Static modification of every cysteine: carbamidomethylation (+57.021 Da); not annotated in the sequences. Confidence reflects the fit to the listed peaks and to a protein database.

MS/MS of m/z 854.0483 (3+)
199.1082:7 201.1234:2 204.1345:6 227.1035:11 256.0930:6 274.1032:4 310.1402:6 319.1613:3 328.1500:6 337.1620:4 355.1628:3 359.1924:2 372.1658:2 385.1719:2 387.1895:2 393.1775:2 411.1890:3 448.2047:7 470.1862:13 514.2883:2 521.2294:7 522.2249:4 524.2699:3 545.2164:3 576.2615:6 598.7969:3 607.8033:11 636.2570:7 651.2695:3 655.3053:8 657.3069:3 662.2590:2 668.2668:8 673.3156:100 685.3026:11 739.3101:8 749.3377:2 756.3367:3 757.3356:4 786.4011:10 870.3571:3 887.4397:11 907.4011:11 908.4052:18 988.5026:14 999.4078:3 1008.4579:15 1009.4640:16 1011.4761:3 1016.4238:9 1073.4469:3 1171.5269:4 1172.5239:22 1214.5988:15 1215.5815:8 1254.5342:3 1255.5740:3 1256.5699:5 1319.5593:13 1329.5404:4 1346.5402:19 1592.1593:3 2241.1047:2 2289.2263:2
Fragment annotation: 673.32 -> y7, 1346.54 -> b13, 1214.60 -> y12, 988.50 -> y10, 470.19 -> internal PGAED, 887.44 -> y9, 685.30 -> b6, 227.10 -> internal PE, 607.80 -> y12++, 786.40 -> y8, 1016.42 -> b9, 655.31 -> y7-H2O, 739.31 -> b7-NH3, 668.27 -> b6-NH3, 199.11 -> internal PE-CO, 448.20 -> y4, 328.15 -> y7-H2O++, 576.26 -> y6, 204.13 -> y2, 337.16 -> y7++, 355.16 -> internal PGAE, 870.36 -> b8-NH3, 756.34 -> b7, 598.80 -> y12-H2O++, 319.16 -> y3, 1073.45 -> b10, 372.17 -> internal NWA, 385.17 -> b4
Sequences that fit:
1) APSENWAMEGGTDPETTLPGAEDGK (near certain)
Modified residues: none | Precursor error: +6.2 ppm | Backbone bonds with an ion: 14 of 24 | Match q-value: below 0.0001 | From protein: DNA (cytosine-5)-methyltransferase 1 (Dnmt1, P13864) | Position in protein: 841-865 | Protein's organism: Mus musculus | Residues whose order the peaks leave open: A1-E4, N5-W6, M8-E9, G11-D13, P14-E15, G20-A21, G24-K25
Probable co-eluting peptide: GTDIM(ox)YTGTLDCWR, 2+, precursor 852.88. Ions: 274.10 -> b3, 387.19 -> b4, 521.23 -> y3, 636.26 -> y4, 749.34 -> y5, 1008.46 -> y8, 1171.53 -> y9

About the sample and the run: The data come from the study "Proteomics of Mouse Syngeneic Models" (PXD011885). Species: Mus musculus. Lysis in 100 mM sodium carbonate; 20,000 g pellet as membrane fraction solubilised in RIPA; FASP digestion with trypsin/LysC; nano-LC C18 EASY-Spray column on Q Exactive, label-free (LFQ). Recorded for this sample: strain: A20; tumor type: B cell lymphoma; extract: membrane-enriched fraction. Digestion: trypsin. Mass spectrometer: Q Exactive. Fragmentation method: HCD.